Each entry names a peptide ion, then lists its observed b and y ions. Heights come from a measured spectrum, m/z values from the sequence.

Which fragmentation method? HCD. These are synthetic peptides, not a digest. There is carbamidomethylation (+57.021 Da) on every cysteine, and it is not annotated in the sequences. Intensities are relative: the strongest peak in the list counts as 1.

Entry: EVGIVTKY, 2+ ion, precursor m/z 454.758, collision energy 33
182.081 (0.28) [y1],
229.118 (0.17) [b2],
255.650 (0.02) [y4(2+)],
286.140 (0.12) [b3],
310.176 (1.00) [y2],
312.192 (0.01) [y5(2+)],
399.224 (0.03) [b4],
411.224 (0.72) [y3],
510.292 (0.91) [y4],
623.376 (0.05) [y5],
680.398 (0.42) [y6],
779.466 (0.02) [y7]

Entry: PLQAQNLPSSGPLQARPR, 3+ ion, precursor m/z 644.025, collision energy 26
175.119 (0.03) [y1],
211.144 (0.29) [b2],
272.172 (0.01) [y2],
339.203 (0.28) [b3],
410.240 (0.10) [b4],
447.767 (0.02) [y8(2+)],
491.283 (0.01) [y9(2+)],
534.799 (0.02) [y10(2+)],
538.298 (0.07) [b5],
583.325 (0.59) [y11(2+)],
639.867 (0.18) [y12(2+)],
652.341 (0.04) [b6],
696.889 (0.36) [y13(2+)],
760.918 (0.45) [y14(2+)],
765.425 (0.06) [b7],
796.437 (0.94) [y15(2+)],
860.466 (1.00) [y16(2+)],
917.008 (0.19) [y17(2+)],
1165.644 (0.01) [y11],
1190.616 (0.01) [b12]

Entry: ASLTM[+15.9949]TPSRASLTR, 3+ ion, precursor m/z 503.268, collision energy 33
159.076 (0.12) [b2],
175.119 (0.07) [y1],
373.208 (0.02) [b4],
444.257 (0.21) [y8(2+)],
476.283 (0.02) [y4],
494.780 (0.24) [y9(2+)],
547.320 (0.02) [y5],
568.298 (0.39) [y10(2+)],
618.822 (1.00) [y11(2+)],
667.343 (0.01) [b13(2+)],
675.364 (0.42) [y12(2+)],
718.880 (0.18) [y13(2+)]

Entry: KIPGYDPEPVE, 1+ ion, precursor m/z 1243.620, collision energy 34
148.060 (0.01) [y1],
242.186 (0.01) [b2],
247.129 (0.05) [y2],
339.239 (0.01) [b3],
344.182 (1.00) [y3],
473.224 (0.05) [y4],
559.324 (0.03) [b5],
570.277 (0.63) [y5],
674.351 (0.40) [b6],
685.304 (0.09) [y6],
848.367 (0.01) [y7],
900.446 (0.14) [b8],
905.389 (0.01) [y8],
1002.441 (0.77) [y9],
1096.567 (0.04) [b10],
1115.526 (0.04) [y10]

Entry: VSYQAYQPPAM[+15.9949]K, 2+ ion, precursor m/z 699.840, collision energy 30
147.113 (0.01) [y1],
187.108 (0.04) [b2],
294.148 (0.03) [y2],
350.171 (0.02) [b3],
365.185 (0.01) [y3],
462.238 (0.08) [y4],
478.230 (0.03) [b4],
549.267 (0.04) [b5],
559.291 (1.00) [y5],
687.349 (0.05) [y6],
712.330 (0.01) [b6],
840.389 (0.01) [b7],
850.413 (0.17) [y7],
921.450 (0.23) [y8],
1049.508 (0.06) [y9],
1212.572 (0.03) [y10]

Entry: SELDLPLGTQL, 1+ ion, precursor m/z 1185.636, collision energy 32
217.082 (0.21) [b2],
260.160 (0.08) [y2],
330.166 (0.08) [b3],
361.208 (0.04) [y3],
418.230 (0.05) [y4],
445.193 (0.33) [b4],
531.314 (0.04) [y5],
558.277 (0.09) [b5],
628.366 (1.00) [y6],
655.330 (0.11) [b6],
741.451 (0.07) [y7],
768.414 (0.02) [b7],
825.435 (0.02) [b8],
926.483 (0.02) [b9]

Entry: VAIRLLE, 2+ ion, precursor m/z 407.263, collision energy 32
148.060 (0.17) [y1],
171.113 (0.18) [b2],
440.298 (0.17) [b4],
530.330 (0.13) [y4],
553.382 (0.09) [b5],
643.414 (0.75) [y5],
666.466 (0.06) [b6],
714.451 (1.00) [y6]

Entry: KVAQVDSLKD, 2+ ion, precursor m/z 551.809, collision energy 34
228.171 (0.21) [b2],
262.140 (1.00) [y2],
299.208 (0.11) [b3],
375.224 (0.11) [y3],
427.266 (0.05) [b4],
462.256 (0.21) [y4],
526.335 (0.11) [b5],
577.283 (0.16) [y5],
641.362 (0.16) [b6],
676.351 (0.11) [y6],
728.394 (0.16) [b7],
804.410 (0.05) [y7],
841.478 (0.32) [b8],
875.447 (0.47) [y8],
974.515 (0.16) [y9]

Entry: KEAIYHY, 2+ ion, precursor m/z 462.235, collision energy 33
182.081 (0.20) [y1],
258.145 (0.10) [b2],
319.140 (1.00) [y2],
329.182 (0.03) [b3],
371.698 (0.08) [b6(2+)],
442.266 (0.06) [b4],
482.203 (0.37) [y3],
595.287 (0.09) [y4],
605.329 (0.32) [b5],
666.325 (0.37) [y5],
742.388 (0.09) [b6],
795.367 (0.44) [y6]

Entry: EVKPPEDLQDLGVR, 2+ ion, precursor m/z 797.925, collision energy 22
175.119 (0.02) [y1],
229.118 (0.03) [b2],
331.209 (0.02) [y3],
357.213 (0.11) [b3],
444.293 (0.12) [y4],
454.266 (0.04) [b4],
571.296 (0.02) [y10(2+)],
619.822 (1.00) [y11(2+)],
680.361 (0.02) [b6],
683.870 (0.34) [y12(2+)],
733.404 (0.13) [y13(2+)],
795.388 (0.04) [b7],
800.462 (0.07) [y7],
915.489 (0.02) [y8],
1141.585 (0.06) [y10],
1151.558 (0.07) [b10],
1238.638 (0.77) [y11]